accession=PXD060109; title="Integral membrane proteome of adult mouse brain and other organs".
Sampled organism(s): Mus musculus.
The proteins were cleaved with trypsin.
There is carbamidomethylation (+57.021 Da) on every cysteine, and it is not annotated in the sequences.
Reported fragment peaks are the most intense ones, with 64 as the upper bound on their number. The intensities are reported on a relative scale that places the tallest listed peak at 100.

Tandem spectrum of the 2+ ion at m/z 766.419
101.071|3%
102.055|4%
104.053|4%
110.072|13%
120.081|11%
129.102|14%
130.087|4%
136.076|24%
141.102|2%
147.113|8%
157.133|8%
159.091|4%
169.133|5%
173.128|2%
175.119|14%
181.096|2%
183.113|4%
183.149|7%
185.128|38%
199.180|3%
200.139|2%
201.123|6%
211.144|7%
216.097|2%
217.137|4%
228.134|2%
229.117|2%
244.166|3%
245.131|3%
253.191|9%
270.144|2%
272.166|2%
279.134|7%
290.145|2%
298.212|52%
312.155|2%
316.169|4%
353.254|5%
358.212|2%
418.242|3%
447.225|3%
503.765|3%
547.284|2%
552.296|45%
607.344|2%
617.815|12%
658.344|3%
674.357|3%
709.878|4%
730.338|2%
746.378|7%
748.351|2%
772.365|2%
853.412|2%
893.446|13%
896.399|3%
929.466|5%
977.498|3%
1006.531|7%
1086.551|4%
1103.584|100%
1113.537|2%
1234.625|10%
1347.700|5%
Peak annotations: 175.119 [y1], 290.145 [y2], 418.242 [y3], 547.284 [y4], 746.378 [y6], 893.446 [y7], 447.225 [y7^2+], 1006.531 [y8], 503.765 [y8^2+], 1103.584 [y9], 552.296 [y9^2+], 1234.625 [y10], 617.815 [y10^2+], 1347.700 [y11], 674.357 [y11^2+], 709.878 [y12^2+], 185.128 [b2], 298.212 [b3], 1086.551 [y9-NH3], 157.133 [a2], 183.149 [int PL-CO], 211.144 [int PL], 217.137 [int LM-CO], 245.131 [int LM], 316.169 [int ALM], 358.212 [int PLF], 101.071 [Imm-Q], 102.055 [Imm-E], 104.053 [Imm-M], 120.081 [Imm-F]
Candidate: IALMPLFQAEKDR - 0.99
Elemental formula: C69H114N18O19S | Calculated monoisotopic mass: 1530.8228 Da | Matched intensity: 71% | Cleavages seen: 11 of 12 | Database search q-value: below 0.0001 | Species: Mus musculus | Precursor neutral mass: 1530.823 Da | Residues the ladder does not order: Q8-A9